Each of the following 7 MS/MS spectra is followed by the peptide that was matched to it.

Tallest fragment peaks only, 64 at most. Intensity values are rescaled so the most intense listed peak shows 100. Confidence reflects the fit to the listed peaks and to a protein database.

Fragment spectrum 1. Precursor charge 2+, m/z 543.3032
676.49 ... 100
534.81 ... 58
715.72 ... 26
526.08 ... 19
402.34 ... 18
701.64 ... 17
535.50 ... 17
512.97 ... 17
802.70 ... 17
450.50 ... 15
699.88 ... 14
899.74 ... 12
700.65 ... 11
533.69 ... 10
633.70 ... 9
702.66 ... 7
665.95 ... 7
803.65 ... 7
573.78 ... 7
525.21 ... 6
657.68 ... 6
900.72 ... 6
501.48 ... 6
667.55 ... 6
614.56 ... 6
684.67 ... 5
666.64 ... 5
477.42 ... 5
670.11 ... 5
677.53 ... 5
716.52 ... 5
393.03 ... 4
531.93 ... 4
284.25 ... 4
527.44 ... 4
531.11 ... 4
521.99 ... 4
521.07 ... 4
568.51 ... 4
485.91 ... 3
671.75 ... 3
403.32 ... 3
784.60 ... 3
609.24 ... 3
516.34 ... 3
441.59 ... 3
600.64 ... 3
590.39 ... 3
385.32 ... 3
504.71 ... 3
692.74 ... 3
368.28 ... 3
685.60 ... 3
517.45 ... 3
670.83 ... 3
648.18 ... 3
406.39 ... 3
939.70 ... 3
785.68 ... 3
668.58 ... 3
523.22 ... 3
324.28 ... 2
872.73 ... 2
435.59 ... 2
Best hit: WPTSLVPASK (near certain)
Annotated peaks:
676.49 ... 100 <?>
534.81 ... 58 <?>
715.72 ... 26 <?>
526.08 ... 19 <?>
402.34 ... 18 <y4>
701.64 ... 17 <y7>
535.50 ... 17 <?>
512.97 ... 17 <?>
802.70 ... 17 <y8>
450.50 ... 15 <y9²⁺>
699.88 ... 14 <?>
899.74 ... 12 <y9>
700.65 ... 11 <?>
533.69 ... 10 <?>
633.70 ... 9 <?>
702.66 ... 7 <y7+i>
665.95 ... 7 <?>
803.65 ... 7 <y8+i>
573.78 ... 7 <?>
525.21 ... 6 <?>
657.68 ... 6 <?>
900.72 ... 6 <y9+i>
501.48 ... 6 <y5>
667.55 ... 6 <?>
614.56 ... 6 <y6>
684.67 ... 5 <?>
666.64 ... 5 <?>
477.42 ... 5 <?>
670.11 ... 5 <?>
677.53 ... 5 <?>
716.52 ... 5 <?>
393.03 ... 4 <?>
531.93 ... 4 <?>
284.25 ... 4 <b2>
527.44 ... 4 <?>
531.11 ... 4 <?>
521.99 ... 4 <?>
521.07 ... 4 <?>
568.51 ... 4 <?>
485.91 ... 3 <?>
671.75 ... 3 <?>
403.32 ... 3 <y4+i>
784.60 ... 3 <y8-H2O>
609.24 ... 3 <?>
516.34 ... 3 <?>
441.59 ... 3 <?>
600.64 ... 3 <?>
590.39 ... 3 <?>
385.32 ... 3 <?>
504.71 ... 3 <?>
692.74 ... 3 <?>
368.28 ... 3 <?>
685.60 ... 3 <?>
517.45 ... 3 <?>
670.83 ... 3 <?>
648.18 ... 3 <?>
406.39 ... 3 <?>
939.70 ... 3 <b9>
785.68 ... 3 <?>
668.58 ... 3 <?>
523.22 ... 3 <?>
324.28 ... 2 <?>
872.73 ... 2 <?>
435.59 ... 2 <?>

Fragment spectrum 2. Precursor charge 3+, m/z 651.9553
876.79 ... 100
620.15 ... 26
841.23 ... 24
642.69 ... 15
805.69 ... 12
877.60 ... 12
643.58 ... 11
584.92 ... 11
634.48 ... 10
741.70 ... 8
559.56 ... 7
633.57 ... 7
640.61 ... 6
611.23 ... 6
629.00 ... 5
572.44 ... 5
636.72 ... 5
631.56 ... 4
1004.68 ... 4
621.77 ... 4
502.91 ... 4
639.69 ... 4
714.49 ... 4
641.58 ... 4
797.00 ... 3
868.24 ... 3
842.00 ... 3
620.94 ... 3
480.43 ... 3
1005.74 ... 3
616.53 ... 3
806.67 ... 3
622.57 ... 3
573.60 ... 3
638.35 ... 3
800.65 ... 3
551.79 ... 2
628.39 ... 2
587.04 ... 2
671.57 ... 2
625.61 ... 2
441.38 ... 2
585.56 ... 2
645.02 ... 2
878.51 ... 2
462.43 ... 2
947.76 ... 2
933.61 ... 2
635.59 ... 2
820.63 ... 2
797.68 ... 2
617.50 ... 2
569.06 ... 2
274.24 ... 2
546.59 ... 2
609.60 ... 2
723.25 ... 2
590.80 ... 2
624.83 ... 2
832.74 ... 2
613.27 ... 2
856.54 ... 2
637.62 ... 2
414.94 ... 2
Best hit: AMAAQNEFEAQDDKEEK (very likely)
Annotated peaks:
876.79 ... 100 <y15²⁺>
620.15 ... 26 <y10²⁺>
841.23 ... 24 <y14²⁺>
642.69 ... 15 <?>
805.69 ... 12 <y13²⁺>
877.60 ... 12 <?>
643.58 ... 11 <?>
584.92 ... 11 <y15³⁺>
634.48 ... 10 <?>
741.70 ... 8 <?>
559.56 ... 7 <?>
633.57 ... 7 <?>
640.61 ... 6 <?>
611.23 ... 6 <?>
629.00 ... 5 <?>
572.44 ... 5 <?>
636.72 ... 5 <?>
631.56 ... 4 <?>
1004.68 ... 4 <?>
621.77 ... 4 <?>
502.91 ... 4 <?>
639.69 ... 4 <?>
714.49 ... 4 <?>
641.58 ... 4 <?>
797.00 ... 3 <?>
868.24 ... 3 <?>
842.00 ... 3 <?>
620.94 ... 3 <?>
480.43 ... 3 <?>
1005.74 ... 3 <?>
616.53 ... 3 <?>
806.67 ... 3 <?>
622.57 ... 3 <?>
573.60 ... 3 <?>
638.35 ... 3 <?>
800.65 ... 3 <?>
551.79 ... 2 <?>
628.39 ... 2 <?>
587.04 ... 2 <?>
671.57 ... 2 <?>
625.61 ... 2 <?>
441.38 ... 2 <?>
585.56 ... 2 <?>
645.02 ... 2 <?>
878.51 ... 2 <?>
462.43 ... 2 <?>
947.76 ... 2 <?>
933.61 ... 2 <?>
635.59 ... 2 <?>
820.63 ... 2 <?>
797.68 ... 2 <?>
617.50 ... 2 <?>
569.06 ... 2 <?>
274.24 ... 2 <?>
546.59 ... 2 <?>
609.60 ... 2 <?>
723.25 ... 2 <?>
590.80 ... 2 <?>
624.83 ... 2 <?>
832.74 ... 2 <?>
613.27 ... 2 <?>
856.54 ... 2 <?>
637.62 ... 2 <?>
414.94 ... 2 <?>

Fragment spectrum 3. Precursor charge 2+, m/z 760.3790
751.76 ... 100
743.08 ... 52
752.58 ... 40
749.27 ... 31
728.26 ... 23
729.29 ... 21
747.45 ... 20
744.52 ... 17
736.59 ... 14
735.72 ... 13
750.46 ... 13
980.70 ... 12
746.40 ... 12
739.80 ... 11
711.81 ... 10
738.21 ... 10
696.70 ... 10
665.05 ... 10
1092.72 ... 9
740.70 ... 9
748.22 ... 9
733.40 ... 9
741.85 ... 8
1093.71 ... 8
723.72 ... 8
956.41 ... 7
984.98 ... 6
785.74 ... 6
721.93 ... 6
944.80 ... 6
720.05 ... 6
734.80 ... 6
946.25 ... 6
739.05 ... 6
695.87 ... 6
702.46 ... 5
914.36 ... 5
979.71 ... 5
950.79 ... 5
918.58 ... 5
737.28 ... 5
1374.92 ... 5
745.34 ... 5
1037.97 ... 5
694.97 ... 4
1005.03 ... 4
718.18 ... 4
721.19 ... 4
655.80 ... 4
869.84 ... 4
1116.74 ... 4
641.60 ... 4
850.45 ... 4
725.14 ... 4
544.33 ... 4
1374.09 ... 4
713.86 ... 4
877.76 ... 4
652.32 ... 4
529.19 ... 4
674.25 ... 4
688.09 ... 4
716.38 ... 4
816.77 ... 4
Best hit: EGLKLEDTDDEKK (near certain)
Annotated peaks:
751.76 ... 100 <parent-H2O²⁺>
743.08 ... 52 <?>
752.58 ... 40 <?>
749.27 ... 31 <?>
728.26 ... 23 <?>
729.29 ... 21 <?>
747.45 ... 20 <?>
744.52 ... 17 <?>
736.59 ... 14 <?>
735.72 ... 13 <?>
750.46 ... 13 <?>
980.70 ... 12 <?>
746.40 ... 12 <?>
739.80 ... 11 <?>
711.81 ... 10 <?>
738.21 ... 10 <?>
696.70 ... 10 <?>
665.05 ... 10 <?>
1092.72 ... 9 <y9>
740.70 ... 9 <?>
748.22 ... 9 <?>
733.40 ... 9 <?>
741.85 ... 8 <?>
1093.71 ... 8 <y9+i>
723.72 ... 8 <?>
956.41 ... 7 <?>
984.98 ... 6 <?>
785.74 ... 6 <?>
721.93 ... 6 <?>
944.80 ... 6 <?>
720.05 ... 6 <?>
734.80 ... 6 <?>
946.25 ... 6 <?>
739.05 ... 6 <?>
695.87 ... 6 <y12²⁺>
702.46 ... 5 <?>
914.36 ... 5 <?>
979.71 ... 5 <?>
950.79 ... 5 <?>
918.58 ... 5 <?>
737.28 ... 5 <?>
1374.92 ... 5 <?>
745.34 ... 5 <?>
1037.97 ... 5 <?>
694.97 ... 4 <?>
1005.03 ... 4 <?>
718.18 ... 4 <?>
721.19 ... 4 <?>
655.80 ... 4 <?>
869.84 ... 4 <?>
1116.74 ... 4 <?>
641.60 ... 4 <?>
850.45 ... 4 <y7>
725.14 ... 4 <?>
544.33 ... 4 <?>
1374.09 ... 4 <?>
713.86 ... 4 <?>
877.76 ... 4 <?>
652.32 ... 4 <b6-H2O>
529.19 ... 4 <?>
674.25 ... 4 <?>
688.09 ... 4 <?>
716.38 ... 4 <?>
816.77 ... 4 <?>

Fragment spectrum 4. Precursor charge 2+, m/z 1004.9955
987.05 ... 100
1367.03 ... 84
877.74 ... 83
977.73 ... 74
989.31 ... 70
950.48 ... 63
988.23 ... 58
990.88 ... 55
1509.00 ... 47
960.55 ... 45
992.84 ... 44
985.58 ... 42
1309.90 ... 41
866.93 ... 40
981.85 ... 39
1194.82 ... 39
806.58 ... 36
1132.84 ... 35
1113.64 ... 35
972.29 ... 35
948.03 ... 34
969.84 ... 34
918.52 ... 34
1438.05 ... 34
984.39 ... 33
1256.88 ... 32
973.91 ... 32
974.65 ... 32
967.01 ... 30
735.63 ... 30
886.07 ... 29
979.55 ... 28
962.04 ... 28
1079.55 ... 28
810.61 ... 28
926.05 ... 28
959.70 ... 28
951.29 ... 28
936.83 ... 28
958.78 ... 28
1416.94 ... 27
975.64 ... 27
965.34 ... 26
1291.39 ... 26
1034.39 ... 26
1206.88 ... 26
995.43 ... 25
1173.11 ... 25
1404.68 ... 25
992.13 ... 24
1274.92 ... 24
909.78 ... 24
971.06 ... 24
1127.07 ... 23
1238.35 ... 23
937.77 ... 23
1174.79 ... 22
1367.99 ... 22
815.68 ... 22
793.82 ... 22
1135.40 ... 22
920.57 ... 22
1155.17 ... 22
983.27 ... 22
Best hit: STAAAVAAGDGFIAAAASTEEK (very likely)
Annotated peaks:
987.05 ... 100 <?>
1367.03 ... 84 <y14>
877.74 ... 83 <y9>
977.73 ... 74 <?>
989.31 ... 70 <?>
950.48 ... 63 <?>
988.23 ... 58 <?>
990.88 ... 55 <y10>
1509.00 ... 47 <y16>
960.55 ... 45 <?>
992.84 ... 44 <?>
985.58 ... 42 <?>
1309.90 ... 41 <y13>
866.93 ... 40 <?>
981.85 ... 39 <?>
1194.82 ... 39 <y12>
806.58 ... 36 <y8>
1132.84 ... 35 <b13>
1113.64 ... 35 <?>
972.29 ... 35 <?>
948.03 ... 34 <?>
969.84 ... 34 <?>
918.52 ... 34 <?>
1438.05 ... 34 <y15>
984.39 ... 33 <?>
1256.88 ... 32 <?>
973.91 ... 32 <?>
974.65 ... 32 <?>
967.01 ... 30 <?>
735.63 ... 30 <y7>
886.07 ... 29 <?>
979.55 ... 28 <?>
962.04 ... 28 <?>
1079.55 ... 28 <?>
810.61 ... 28 <?>
926.05 ... 28 <?>
959.70 ... 28 <?>
951.29 ... 28 <?>
936.83 ... 28 <?>
958.78 ... 28 <?>
1416.94 ... 27 <b17>
975.64 ... 27 <?>
965.34 ... 26 <?>
1291.39 ... 26 <?>
1034.39 ... 26 <?>
1206.88 ... 26 <?>
995.43 ... 25 <?>
1173.11 ... 25 <?>
1404.68 ... 25 <?>
992.13 ... 24 <?>
1274.92 ... 24 <b15>
909.78 ... 24 <?>
971.06 ... 24 <?>
1127.07 ... 23 <?>
1238.35 ... 23 <?>
937.77 ... 23 <?>
1174.79 ... 22 <?>
1367.99 ... 22 <y14+i>
815.68 ... 22 <b10>
793.82 ... 22 <?>
1135.40 ... 22 <?>
920.57 ... 22 <?>
1155.17 ... 22 <?>
983.27 ... 22 <?>

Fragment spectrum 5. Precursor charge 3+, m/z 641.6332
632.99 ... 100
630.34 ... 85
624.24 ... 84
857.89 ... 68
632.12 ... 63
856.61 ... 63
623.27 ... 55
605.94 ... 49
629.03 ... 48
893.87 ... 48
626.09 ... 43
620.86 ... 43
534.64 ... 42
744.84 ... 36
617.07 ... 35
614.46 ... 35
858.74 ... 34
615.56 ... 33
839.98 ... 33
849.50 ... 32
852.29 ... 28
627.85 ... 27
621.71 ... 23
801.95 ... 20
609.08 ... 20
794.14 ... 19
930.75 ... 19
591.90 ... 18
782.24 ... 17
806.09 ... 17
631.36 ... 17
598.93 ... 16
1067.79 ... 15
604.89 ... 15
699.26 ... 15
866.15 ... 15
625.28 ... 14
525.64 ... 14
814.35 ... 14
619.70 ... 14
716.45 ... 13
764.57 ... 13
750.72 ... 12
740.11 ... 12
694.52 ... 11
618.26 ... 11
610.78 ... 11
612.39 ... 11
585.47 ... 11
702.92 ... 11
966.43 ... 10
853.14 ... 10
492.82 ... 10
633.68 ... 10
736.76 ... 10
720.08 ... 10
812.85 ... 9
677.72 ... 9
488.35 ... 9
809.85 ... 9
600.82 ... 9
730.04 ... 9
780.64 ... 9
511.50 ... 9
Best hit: HAQSSANSFHPAAGAGGEAR (very likely)
Annotated peaks:
632.99 ... 100 <?>
630.34 ... 85 <?>
624.24 ... 84 <?>
857.89 ... 68 <y18²⁺>
632.12 ... 63 <?>
856.61 ... 63 <y10>
623.27 ... 55 <?>
605.94 ... 49 <?>
629.03 ... 48 <?>
893.87 ... 48 <y19²⁺>
626.09 ... 43 <?>
620.86 ... 43 <?>
534.64 ... 42 <b10²⁺>
744.84 ... 36 <?>
617.07 ... 35 <y7>
614.46 ... 35 <y13²⁺>
858.74 ... 34 <?>
615.56 ... 33 <?>
839.98 ... 33 <?>
849.50 ... 32 <?>
852.29 ... 28 <?>
627.85 ... 27 <?>
621.71 ... 23 <?>
801.95 ... 20 <?>
609.08 ... 20 <?>
794.14 ... 19 <y17²⁺>
930.75 ... 19 <?>
591.90 ... 18 <?>
782.24 ... 17 <?>
806.09 ... 17 <?>
631.36 ... 17 <?>
598.93 ... 16 <?>
1067.79 ... 15 <?>
604.89 ... 15 <?>
699.26 ... 15 <?>
866.15 ... 15 <?>
625.28 ... 14 <?>
525.64 ... 14 <?>
814.35 ... 14 <?>
619.70 ... 14 <?>
716.45 ... 13 <?>
764.57 ... 13 <?>
750.72 ... 12 <?>
740.11 ... 12 <?>
694.52 ... 11 <?>
618.26 ... 11 <?>
610.78 ... 11 <?>
612.39 ... 11 <?>
585.47 ... 11 <?>
702.92 ... 11 <?>
966.43 ... 10 <?>
853.14 ... 10 <?>
492.82 ... 10 <?>
633.68 ... 10 <?>
736.76 ... 10 <?>
720.08 ... 10 <?>
812.85 ... 9 <?>
677.72 ... 9 <?>
488.35 ... 9 <?>
809.85 ... 9 <?>
600.82 ... 9 <?>
730.04 ... 9 <?>
780.64 ... 9 <?>
511.50 ... 9 <?>

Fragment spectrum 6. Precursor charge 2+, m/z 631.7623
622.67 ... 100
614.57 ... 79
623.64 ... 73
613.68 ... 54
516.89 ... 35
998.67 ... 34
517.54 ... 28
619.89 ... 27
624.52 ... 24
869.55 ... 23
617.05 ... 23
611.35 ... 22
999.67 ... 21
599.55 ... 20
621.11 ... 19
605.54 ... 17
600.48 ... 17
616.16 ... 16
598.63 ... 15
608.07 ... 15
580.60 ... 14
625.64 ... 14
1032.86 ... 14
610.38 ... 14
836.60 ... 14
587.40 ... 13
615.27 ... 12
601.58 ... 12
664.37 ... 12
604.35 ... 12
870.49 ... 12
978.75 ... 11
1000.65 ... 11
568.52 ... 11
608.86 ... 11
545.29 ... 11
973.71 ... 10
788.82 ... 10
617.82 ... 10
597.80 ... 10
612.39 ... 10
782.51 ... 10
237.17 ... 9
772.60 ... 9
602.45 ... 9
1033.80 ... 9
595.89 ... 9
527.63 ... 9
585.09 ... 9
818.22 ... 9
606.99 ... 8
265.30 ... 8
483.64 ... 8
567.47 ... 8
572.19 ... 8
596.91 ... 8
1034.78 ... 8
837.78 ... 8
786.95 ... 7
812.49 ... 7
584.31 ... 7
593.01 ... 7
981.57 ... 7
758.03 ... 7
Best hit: TYESTDDEFR (very likely)
Annotated peaks:
622.67 ... 100 <parent-H2O²⁺>
614.57 ... 79 <?>
623.64 ... 73 <?>
613.68 ... 54 <?>
516.89 ... 35 <?>
998.67 ... 34 <y8>
517.54 ... 28 <?>
619.89 ... 27 <?>
624.52 ... 24 <?>
869.55 ... 23 <y7>
617.05 ... 23 <?>
611.35 ... 22 <?>
999.67 ... 21 <y8+i>
599.55 ... 20 <?>
621.11 ... 19 <?>
605.54 ... 17 <?>
600.48 ... 17 <?>
616.16 ... 16 <?>
598.63 ... 15 <?>
608.07 ... 15 <?>
580.60 ... 14 <?>
625.64 ... 14 <?>
1032.86 ... 14 <?>
610.38 ... 14 <?>
836.60 ... 14 <?>
587.40 ... 13 <?>
615.27 ... 12 <?>
601.58 ... 12 <?>
664.37 ... 12 <?>
604.35 ... 12 <?>
870.49 ... 12 <y7+i>
978.75 ... 11 <?>
1000.65 ... 11 <?>
568.52 ... 11 <?>
608.86 ... 11 <?>
545.29 ... 11 <?>
973.71 ... 10 <?>
788.82 ... 10 <?>
617.82 ... 10 <?>
597.80 ... 10 <?>
612.39 ... 10 <?>
782.51 ... 10 <y6>
237.17 ... 9 <a2>
772.60 ... 9 <?>
602.45 ... 9 <?>
1033.80 ... 9 <?>
595.89 ... 9 <?>
527.63 ... 9 <?>
585.09 ... 9 <?>
818.22 ... 9 <?>
606.99 ... 8 <?>
265.30 ... 8 <b2>
483.64 ... 8 <?>
567.47 ... 8 <?>
572.19 ... 8 <y9-H2O²⁺>
596.91 ... 8 <?>
1034.78 ... 8 <?>
837.78 ... 8 <?>
786.95 ... 7 <?>
812.49 ... 7 <b7>
584.31 ... 7 <?>
593.01 ... 7 <?>
981.57 ... 7 <y8-NH3>
758.03 ... 7 <?>

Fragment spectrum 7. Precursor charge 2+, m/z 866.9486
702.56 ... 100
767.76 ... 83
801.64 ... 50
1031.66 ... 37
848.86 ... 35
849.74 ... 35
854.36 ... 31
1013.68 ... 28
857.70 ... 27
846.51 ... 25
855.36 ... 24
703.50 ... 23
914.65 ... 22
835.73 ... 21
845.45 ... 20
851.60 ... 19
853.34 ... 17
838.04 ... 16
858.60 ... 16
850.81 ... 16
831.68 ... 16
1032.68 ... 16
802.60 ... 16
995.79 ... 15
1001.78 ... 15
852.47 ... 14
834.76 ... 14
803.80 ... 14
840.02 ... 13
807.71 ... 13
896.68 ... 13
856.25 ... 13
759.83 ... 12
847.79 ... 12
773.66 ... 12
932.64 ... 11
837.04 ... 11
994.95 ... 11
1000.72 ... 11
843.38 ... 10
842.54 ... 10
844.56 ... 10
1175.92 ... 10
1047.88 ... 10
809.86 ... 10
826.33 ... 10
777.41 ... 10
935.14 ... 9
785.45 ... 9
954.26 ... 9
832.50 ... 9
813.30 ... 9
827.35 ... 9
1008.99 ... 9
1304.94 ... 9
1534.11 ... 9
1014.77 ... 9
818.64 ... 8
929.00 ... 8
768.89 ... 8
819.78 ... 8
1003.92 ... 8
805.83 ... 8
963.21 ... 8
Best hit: LSEVESSSIVPEELSK (very likely)
Annotated peaks:
702.56 ... 100 <y6>
767.76 ... 83 <?>
801.64 ... 50 <y7>
1031.66 ... 37 <b10>
848.86 ... 35 <?>
849.74 ... 35 <?>
854.36 ... 31 <?>
1013.68 ... 28 <b10-H2O>
857.70 ... 27 <?>
846.51 ... 25 <?>
855.36 ... 24 <?>
703.50 ... 23 <y6+i>
914.65 ... 22 <y8 or b9-H2O>
835.73 ... 21 <?>
845.45 ... 20 <?>
851.60 ... 19 <?>
853.34 ... 17 <?>
838.04 ... 16 <?>
858.60 ... 16 <?>
850.81 ... 16 <?>
831.68 ... 16 <?>
1032.68 ... 16 <b10+i>
802.60 ... 16 <y7+i>
995.79 ... 15 <?>
1001.78 ... 15 <y9>
852.47 ... 14 <?>
834.76 ... 14 <?>
803.80 ... 14 <?>
840.02 ... 13 <?>
807.71 ... 13 <?>
896.68 ... 13 <y8-H2O>
856.25 ... 13 <?>
759.83 ... 12 <?>
847.79 ... 12 <?>
773.66 ... 12 <?>
932.64 ... 11 <b9>
837.04 ... 11 <?>
994.95 ... 11 <?>
1000.72 ... 11 <?>
843.38 ... 10 <?>
842.54 ... 10 <?>
844.56 ... 10 <?>
1175.92 ... 10 <y11>
1047.88 ... 10 <?>
809.86 ... 10 <?>
826.33 ... 10 <?>
777.41 ... 10 <?>
935.14 ... 9 <?>
785.45 ... 9 <?>
954.26 ... 9 <?>
832.50 ... 9 <?>
813.30 ... 9 <?>
827.35 ... 9 <?>
1008.99 ... 9 <?>
1304.94 ... 9 <y12>
1534.11 ... 9 <?>
1014.77 ... 9 <b10-H2O+i>
818.64 ... 8 <?>
929.00 ... 8 <?>
768.89 ... 8 <?>
819.78 ... 8 <?>
1003.92 ... 8 <?>
805.83 ... 8 <?>
963.21 ... 8 <?>

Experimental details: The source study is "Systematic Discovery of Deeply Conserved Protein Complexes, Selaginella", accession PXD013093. Sample species: Selaginella moellendorffii. Digest: trypsin. The instrument was Orbitrap Fusion Lumos. The fragment scans are low resolution (about ±0.5 m/z).